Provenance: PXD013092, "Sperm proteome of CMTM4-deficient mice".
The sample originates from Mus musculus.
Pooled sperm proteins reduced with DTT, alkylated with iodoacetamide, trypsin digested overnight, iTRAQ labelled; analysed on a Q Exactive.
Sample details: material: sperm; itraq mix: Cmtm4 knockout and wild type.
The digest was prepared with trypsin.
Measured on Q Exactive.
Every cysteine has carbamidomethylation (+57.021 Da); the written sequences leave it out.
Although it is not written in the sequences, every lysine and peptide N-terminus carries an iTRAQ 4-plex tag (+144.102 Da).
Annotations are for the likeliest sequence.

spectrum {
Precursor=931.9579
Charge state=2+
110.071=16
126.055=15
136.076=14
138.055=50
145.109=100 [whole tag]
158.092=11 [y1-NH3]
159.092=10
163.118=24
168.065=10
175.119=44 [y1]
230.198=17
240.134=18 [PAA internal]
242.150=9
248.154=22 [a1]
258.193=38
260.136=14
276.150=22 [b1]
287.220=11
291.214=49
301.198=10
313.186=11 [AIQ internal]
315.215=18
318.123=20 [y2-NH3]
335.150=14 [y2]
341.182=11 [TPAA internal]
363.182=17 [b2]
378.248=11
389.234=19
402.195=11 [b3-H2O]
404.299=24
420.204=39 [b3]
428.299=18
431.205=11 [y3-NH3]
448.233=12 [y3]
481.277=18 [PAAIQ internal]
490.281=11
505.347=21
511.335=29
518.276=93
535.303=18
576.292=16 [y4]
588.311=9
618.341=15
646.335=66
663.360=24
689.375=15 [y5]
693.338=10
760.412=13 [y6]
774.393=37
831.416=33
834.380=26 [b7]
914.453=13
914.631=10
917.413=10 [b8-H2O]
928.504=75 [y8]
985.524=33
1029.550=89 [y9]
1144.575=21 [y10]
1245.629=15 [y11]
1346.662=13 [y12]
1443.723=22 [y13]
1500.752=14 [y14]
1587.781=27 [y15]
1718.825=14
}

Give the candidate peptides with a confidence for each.
MSGPTTDTPAAIQICR [strong]

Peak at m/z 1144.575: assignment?
The peak at m/z 1144.575 comes from y10, that is, the last 10 residues (DTPAAIQICR), charge 1+.

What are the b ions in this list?
b1, b2, b3 and b7.

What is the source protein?
Isoform A of Cytosolic acyl coenzyme A thioester hydrolase (Acot7, Q91V12-2), residues 1 to 16; number of other genes with the same peptide: 1.